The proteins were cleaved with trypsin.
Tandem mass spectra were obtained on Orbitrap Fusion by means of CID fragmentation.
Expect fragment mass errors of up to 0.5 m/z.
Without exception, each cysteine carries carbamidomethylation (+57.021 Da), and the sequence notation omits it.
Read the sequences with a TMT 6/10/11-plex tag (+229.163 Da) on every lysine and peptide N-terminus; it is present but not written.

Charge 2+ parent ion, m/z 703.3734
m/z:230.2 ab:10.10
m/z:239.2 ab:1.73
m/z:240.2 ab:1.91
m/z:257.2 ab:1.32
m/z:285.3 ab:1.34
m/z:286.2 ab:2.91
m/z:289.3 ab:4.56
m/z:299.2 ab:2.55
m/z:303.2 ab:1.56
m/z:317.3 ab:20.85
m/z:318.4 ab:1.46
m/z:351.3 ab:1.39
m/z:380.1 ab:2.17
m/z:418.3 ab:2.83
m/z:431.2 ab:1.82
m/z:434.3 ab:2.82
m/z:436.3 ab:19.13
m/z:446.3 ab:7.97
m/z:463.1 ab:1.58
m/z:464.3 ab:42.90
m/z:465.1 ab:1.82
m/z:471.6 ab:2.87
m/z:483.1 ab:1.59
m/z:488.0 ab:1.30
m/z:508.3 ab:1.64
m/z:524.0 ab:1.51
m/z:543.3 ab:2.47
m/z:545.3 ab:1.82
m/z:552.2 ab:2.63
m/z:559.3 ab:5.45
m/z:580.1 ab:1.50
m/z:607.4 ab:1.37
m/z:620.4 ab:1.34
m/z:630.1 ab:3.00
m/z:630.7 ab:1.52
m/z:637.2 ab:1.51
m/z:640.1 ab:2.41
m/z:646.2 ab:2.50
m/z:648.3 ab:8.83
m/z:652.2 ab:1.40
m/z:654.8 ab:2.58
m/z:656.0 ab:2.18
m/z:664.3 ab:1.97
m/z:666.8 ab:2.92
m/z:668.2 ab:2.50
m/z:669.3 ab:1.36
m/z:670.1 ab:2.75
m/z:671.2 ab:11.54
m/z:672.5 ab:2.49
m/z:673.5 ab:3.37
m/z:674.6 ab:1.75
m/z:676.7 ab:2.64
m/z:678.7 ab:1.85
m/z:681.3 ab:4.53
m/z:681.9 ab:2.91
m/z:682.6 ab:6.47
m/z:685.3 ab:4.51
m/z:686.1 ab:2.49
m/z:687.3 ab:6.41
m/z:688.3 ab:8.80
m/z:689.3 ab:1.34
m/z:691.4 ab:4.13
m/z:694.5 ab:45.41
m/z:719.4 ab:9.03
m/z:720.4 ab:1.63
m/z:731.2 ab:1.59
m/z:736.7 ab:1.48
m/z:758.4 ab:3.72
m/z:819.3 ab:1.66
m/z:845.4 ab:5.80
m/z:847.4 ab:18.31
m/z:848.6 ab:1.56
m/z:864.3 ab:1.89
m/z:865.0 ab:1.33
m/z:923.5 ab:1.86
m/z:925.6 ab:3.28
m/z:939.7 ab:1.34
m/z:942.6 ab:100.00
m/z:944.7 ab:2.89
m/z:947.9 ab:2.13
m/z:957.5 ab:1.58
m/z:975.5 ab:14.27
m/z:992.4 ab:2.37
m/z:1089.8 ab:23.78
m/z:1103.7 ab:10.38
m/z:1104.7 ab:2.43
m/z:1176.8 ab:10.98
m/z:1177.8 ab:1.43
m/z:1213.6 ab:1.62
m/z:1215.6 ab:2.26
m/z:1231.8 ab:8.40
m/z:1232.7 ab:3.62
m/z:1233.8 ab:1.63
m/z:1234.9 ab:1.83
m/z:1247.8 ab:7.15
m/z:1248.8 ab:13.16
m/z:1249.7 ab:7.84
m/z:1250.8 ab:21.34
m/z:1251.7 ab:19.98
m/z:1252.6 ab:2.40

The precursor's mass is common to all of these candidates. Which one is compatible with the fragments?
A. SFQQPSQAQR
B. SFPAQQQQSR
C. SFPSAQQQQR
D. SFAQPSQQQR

(C)

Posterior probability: 99%
Fragment annotation: y2-NH3 (286.2); a1 (289.3); b1 (317.3); a2 (436.3); b2-H2O (446.3); b2 (464.3); b2 isotope (465.1); b3-H2O (543.3); y4 (559.3); b4 (648.3); y5 (687.3); a5 (691.4); precursor-H2O^2+ (694.5); b5 (719.4); b5 isotope (720.4); y6 (758.4); y7 (845.4); b6 (847.4); b6 isotope (848.6); y8 (942.6); b7 (975.5); b8 (1103.7); b8 isotope (1104.7); b9 (1231.8); b9 isotope (1232.7)